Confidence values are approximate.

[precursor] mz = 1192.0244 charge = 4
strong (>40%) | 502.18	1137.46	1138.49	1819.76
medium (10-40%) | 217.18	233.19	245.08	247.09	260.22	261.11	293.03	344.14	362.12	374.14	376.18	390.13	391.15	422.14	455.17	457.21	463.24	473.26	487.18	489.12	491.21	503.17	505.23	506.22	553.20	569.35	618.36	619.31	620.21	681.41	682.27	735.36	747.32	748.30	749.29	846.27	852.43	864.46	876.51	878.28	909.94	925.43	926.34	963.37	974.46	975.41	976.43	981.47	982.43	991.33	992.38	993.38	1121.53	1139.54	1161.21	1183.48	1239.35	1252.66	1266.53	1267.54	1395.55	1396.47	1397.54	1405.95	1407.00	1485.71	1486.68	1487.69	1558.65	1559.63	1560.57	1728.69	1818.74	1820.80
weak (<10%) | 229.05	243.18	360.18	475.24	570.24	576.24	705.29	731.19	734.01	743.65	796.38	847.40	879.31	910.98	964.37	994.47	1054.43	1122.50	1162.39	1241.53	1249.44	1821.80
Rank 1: VFIESFEEPYDELEVEPYTEPFEQPYYEEPDEDYEEIK
Est. probability: 90%
Other candidates: -
Modified residues: none | Molecular formula: C220H298N40O79 | Precursor mass error: +3.2 ppm | Intensity explained: 38% | Bond coverage: 16 of 37 | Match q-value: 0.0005 | Order not fixed by the main ion series: V1-F2, E4-S5, F6-E7, P9-Y10, D11-E12, L13-Q24, P25-Y26, P30-D31, Y34-E36, I37-K38
Peak labels: 243.18 = y2-NH3, 247.09 = b2, 260.22 = y2, 360.18 = b3, 463.24 = y7^2, 569.35 = y9^2, 576.24 = b5, 681.41 = y5, 796.38 = y6, 852.43 = b7, 909.94 = y14^2, 925.43 = y7, 926.34 = y7 isotope, 981.47 = b8, 982.43 = b8 isotope, 1137.46 = y9, 1138.49 = y9 isotope, 1241.53 = b10, 1266.53 = y10, 1267.54 = y10 isotope, 1395.55 = y11, 1396.47 = y11 isotope, 1485.71 = b12, 1486.68 = b12 isotope, 1558.65 = y12, 1818.74 = y14, 1819.76 = y14 isotope

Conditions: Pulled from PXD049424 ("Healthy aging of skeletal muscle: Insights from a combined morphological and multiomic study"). Sampled organism(s): Homo sapiens. Experimental condition: material: skeletal muscle biopsy; clinical group: healthy (no neuromuscular disorder); extract: whole tissue protein lysate, tryptic digest. Enzymatic digestion was performed using trypsin. Data were collected with HCD fragmentation on Orbitrap Fusion Lumos. Fragment masses are of low resolution, good to about 0.5 m/z.